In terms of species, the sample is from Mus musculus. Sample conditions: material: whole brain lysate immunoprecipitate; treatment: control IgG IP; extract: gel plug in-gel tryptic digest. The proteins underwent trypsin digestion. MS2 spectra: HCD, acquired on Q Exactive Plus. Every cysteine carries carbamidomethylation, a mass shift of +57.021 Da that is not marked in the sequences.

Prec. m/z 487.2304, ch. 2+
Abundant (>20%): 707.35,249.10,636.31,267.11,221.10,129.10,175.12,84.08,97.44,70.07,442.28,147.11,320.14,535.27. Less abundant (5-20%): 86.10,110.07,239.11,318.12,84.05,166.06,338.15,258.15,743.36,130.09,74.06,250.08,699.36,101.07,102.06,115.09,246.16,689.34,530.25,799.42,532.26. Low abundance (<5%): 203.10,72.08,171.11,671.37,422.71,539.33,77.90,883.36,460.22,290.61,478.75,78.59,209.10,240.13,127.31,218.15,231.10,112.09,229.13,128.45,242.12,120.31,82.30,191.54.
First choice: EHATSLCR
Assignment confidence: almost certain, 99%
Alternatives: none close
Elemental formula: C38H64N14O14S | Calculated monoisotopic mass: 972.4447 Da | Mass error: +1.6 ppm | Matched intensity: 55% | Bond coverage: 5 of 7 | From protein: COMM domain-containing protein 4 (Commd4, Q9CQ02) | Residues: 101-108 | Neutral mass: 972.446 Da
What each peak is: imm. T (74.06), imm. E-H2O (84.05), imm. L/I (86.10), a1 (102.06), imm. H (110.07), imm. R-NH3 (112.09), y1 (175.12), int(HA) (209.10), a2 (239.11), b2-H2O (249.10), b2 (267.11), y2-NH3 (318.12), b3-H2O (320.14), b3 (338.15), y7++ (422.71), y4 (535.27), y5 (636.31), y6-H2O (689.34), y6 (707.35)